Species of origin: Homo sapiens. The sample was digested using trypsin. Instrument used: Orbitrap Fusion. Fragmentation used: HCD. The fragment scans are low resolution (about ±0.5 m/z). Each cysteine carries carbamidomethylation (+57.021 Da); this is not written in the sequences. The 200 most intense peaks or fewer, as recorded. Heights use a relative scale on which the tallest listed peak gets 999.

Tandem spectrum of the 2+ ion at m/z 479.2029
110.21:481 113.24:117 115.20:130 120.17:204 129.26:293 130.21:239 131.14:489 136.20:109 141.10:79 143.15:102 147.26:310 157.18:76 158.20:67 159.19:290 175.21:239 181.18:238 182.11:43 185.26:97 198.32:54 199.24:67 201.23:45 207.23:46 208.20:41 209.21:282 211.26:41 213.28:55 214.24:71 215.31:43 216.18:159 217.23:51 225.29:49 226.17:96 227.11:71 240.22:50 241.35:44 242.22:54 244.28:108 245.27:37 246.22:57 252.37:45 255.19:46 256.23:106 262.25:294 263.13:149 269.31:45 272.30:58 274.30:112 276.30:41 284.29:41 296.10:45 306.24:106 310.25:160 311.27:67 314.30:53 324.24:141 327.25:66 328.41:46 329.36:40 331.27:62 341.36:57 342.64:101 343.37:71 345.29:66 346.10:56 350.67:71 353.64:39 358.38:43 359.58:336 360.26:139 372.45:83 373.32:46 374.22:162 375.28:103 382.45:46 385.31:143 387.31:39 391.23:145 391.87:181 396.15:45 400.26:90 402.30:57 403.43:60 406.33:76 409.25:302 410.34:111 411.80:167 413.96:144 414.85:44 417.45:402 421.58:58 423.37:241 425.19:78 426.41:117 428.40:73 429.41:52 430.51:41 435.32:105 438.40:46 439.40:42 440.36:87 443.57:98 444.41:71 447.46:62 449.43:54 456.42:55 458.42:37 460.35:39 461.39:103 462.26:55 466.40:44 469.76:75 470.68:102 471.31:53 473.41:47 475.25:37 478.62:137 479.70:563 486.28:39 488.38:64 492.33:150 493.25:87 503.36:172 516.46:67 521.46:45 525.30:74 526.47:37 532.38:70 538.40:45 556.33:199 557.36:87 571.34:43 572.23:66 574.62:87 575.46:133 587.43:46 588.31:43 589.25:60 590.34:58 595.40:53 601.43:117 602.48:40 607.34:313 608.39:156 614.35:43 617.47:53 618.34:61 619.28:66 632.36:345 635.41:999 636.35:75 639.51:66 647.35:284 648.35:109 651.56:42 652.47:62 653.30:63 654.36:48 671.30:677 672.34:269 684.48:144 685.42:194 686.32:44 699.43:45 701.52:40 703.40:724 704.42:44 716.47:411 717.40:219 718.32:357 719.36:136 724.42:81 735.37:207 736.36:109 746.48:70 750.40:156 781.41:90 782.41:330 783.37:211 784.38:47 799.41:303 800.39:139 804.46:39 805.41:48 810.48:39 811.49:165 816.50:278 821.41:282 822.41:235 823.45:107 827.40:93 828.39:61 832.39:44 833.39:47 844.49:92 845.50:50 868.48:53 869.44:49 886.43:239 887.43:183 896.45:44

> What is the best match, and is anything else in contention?
ASQDM[Oxidation]FDK - 99%

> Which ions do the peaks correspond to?
immonium F 120.17
a2 131.14
b2-H2O 141.10
y1 147.26
b2 159.19
y2 262.25
y6 2+ 400.26
b4 402.30
y3 409.25
y3 iso1 410.34
y4 556.33
y4 iso1 557.36
y5-H2O 653.30
y5 671.30
y5 iso1 672.34
y6-H2O 781.41
y6 799.41
y6 iso1 800.39
y7-H2O 868.48
y7 886.43

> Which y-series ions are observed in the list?
y1, y2, y3, y4, y5, y6 and y7.

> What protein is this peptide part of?
Hydroxymethylglutaryl-CoA synthase, mitochondrial (HMGCS2, P54868), residues 359 to 366.